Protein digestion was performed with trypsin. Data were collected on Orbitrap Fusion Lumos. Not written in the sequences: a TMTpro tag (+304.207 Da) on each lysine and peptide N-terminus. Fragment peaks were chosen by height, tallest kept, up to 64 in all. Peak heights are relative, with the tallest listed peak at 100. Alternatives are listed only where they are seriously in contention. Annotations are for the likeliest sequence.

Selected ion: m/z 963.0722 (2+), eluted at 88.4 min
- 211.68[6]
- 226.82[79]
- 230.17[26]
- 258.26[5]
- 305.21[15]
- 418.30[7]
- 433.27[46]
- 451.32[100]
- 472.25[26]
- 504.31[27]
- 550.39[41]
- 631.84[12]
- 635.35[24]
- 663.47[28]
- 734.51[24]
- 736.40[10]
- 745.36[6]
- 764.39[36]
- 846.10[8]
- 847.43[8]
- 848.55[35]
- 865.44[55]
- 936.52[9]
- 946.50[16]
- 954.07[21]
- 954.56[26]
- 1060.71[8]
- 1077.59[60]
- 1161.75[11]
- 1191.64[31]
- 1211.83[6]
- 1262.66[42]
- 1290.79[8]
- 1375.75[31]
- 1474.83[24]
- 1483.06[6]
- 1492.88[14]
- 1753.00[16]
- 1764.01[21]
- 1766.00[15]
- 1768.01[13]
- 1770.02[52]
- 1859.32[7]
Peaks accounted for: cleaved tag 305.21 | b1 433.27 | y1 451.32 | b2 504.31 | y2 550.39 | b3 635.35 | y3 663.47 | y4 734.51 | a4 736.40 | b4 764.39 | b5-H2O 847.43 | y5 848.55 | b5 865.44 | b6-H2O 946.50 | parent-H2O++ 954.07 | parent-NH3++ 954.56 | y7 1060.71 | b7 1077.59 | y8 1161.75 | b8 1191.64 | b9 1262.66 | y9 1290.79 | b10 1375.75 | b11 1474.83 | y11 1492.88
Assignment: QAMETVINALVK
Estimated confidence: very strong
Chemical formula: C73[13C]14H151N17[15N]4O24S | Monoisotopic mass: 1924.1313 Da | Mass error: -0.7 ppm | Explained intensity: 70% | Bond coverage: 10 of 11 | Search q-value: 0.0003 | Precursor neutral mass: 1924.130 Da | Residues whose order the peaks leave open: V6-I7